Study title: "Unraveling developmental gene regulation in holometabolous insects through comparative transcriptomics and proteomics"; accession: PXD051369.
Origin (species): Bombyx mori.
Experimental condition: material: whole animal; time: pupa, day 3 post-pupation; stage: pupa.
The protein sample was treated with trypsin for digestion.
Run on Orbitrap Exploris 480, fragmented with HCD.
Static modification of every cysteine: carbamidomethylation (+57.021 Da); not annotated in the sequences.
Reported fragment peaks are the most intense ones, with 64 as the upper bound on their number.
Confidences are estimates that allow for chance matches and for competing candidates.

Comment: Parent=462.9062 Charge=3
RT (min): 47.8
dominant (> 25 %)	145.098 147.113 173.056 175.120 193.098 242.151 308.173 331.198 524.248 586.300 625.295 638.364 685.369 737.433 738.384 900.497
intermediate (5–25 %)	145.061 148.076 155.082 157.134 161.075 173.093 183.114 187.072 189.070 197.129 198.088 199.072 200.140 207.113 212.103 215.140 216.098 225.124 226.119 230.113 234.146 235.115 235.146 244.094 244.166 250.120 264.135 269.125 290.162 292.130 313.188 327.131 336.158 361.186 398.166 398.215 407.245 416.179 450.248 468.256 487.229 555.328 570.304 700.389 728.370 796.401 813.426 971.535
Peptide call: AN[+0.9840]GATAYVGIHPSK
Confidence: almost certain, 98%
PTMs: deamidation on N2; Precursor error: +2.0 ppm; Matched intensity: 34%; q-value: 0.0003; Species: Bombyx mori; Stretches of unproven order: A1-N2, A4-T5, G9-I10
Peak labels: y1+ 147.113 | b2+ 187.072 | internal-GAT-H2O 212.103 | a3+ 216.098 | y4-NH3++ 226.119 | internal-GAT 230.113 | y2+ 234.146 | b3+ 244.094 | internal-GIH 308.173 | y3-H2O+ 313.188 | y3+ 331.198 | internal-TAY 336.158 | b5-H2O+ 398.166 | b5+ 416.179 | y4-H2O+ 450.248 | y4+ 468.256 | y6+ 638.364 | y7+ 737.433 | y8+ 900.497 | y9+ 971.535